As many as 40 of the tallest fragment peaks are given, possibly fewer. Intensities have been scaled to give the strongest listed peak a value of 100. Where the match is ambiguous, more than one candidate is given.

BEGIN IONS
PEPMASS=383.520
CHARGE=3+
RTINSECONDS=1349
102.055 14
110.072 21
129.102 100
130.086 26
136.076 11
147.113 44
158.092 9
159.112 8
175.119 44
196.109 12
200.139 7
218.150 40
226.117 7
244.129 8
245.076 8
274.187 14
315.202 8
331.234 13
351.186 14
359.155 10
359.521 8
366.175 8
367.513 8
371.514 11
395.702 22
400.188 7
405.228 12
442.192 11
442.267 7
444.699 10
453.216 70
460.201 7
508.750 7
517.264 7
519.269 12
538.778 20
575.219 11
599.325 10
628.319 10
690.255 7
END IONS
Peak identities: y1 +R (175.12); y2 +V (274.19); y3 +M (405.23); y4 +N (519.27); y6^2 +RD (395.70); y7^2 +D (453.22); y8^2 +K (517.26); b2 +[+27.9949]-SK (244.13); b3 +D (359.16); y1-NH3 (158.09); y7-NH3^2 (444.70); y8-NH3^2 (508.75); b2-H2O (226.12)
Peptide: [+27.9949]-SKDRDNMVR
Certainty: 50%
Competing matches: S[+27.9949]KDRDNMVR (40%)
Positional isomers that this scan does not fully resolve.
Measured neutral mass: 1147.538 Da

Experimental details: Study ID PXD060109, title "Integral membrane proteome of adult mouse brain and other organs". The sample derives from Mus musculus. Conditions of this sample: genotype: wild type; material: heart; extract: integral membrane fraction (carbonate-extracted); time: adult. Cleavage enzyme: trypsin.